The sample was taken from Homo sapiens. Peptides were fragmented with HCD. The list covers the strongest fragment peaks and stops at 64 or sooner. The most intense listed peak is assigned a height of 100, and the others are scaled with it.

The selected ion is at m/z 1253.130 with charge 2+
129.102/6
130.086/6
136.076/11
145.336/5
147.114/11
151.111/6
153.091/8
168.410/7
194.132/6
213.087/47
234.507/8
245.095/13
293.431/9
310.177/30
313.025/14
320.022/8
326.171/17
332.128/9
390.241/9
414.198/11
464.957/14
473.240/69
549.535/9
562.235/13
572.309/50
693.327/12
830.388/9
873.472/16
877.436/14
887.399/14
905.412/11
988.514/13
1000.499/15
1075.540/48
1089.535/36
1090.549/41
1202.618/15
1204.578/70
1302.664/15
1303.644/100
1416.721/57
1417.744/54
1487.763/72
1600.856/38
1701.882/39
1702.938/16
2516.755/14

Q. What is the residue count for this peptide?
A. 22 residues in total.

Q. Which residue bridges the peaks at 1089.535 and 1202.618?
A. The two peaks differ by 113.083; this matches leucine or isoleucine (L/I), residue mass 113.084.

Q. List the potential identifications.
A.
1) PDLPM(ox)SFTLAIVESDSTIVYYK - 99%

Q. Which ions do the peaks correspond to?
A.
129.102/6 [y1-H2O]
130.086/6 [y1-NH3]
136.076/11 [imm. Y]
145.336/5 [unknown]
147.114/11 [y1]
151.111/6 [unknown]
153.091/8 [unknown]
168.410/7 [unknown]
194.132/6 [unknown]
213.087/47 [b2]
234.507/8 [unknown]
245.095/13 [internal-PM(ox)]
293.431/9 [unknown]
310.177/30 [y2]
313.025/14 [unknown]
320.022/8 [unknown]
326.171/17 [b3]
332.128/9 [internal-PM(ox)S]
390.241/9 [unknown]
414.198/11 [unknown]
464.957/14 [unknown]
473.240/69 [y3]
549.535/9 [unknown]
562.235/13 [unknown]
572.309/50 [y4]
693.327/12 [internal-PM(ox)SFTL]
830.388/9 [unknown]
873.472/16 [y7]
877.436/14 [unknown]
887.399/14 [b8-H2O]
905.412/11 [b8]
988.514/13 [y8]
1000.499/15 [b9-H2O]
1075.540/48 [y9]
1089.535/36 [b10]
1090.549/41 [y19²⁺]
1202.618/15 [b11]
1204.578/70 [y10]
1302.664/15 [unknown]
1303.644/100 [y11]
1416.721/57 [y12]
1417.744/54 [unknown]
1487.763/72 [y13]
1600.856/38 [y14]
1701.882/39 [y15]
1702.938/16 [unknown]
2516.755/14 [unknown]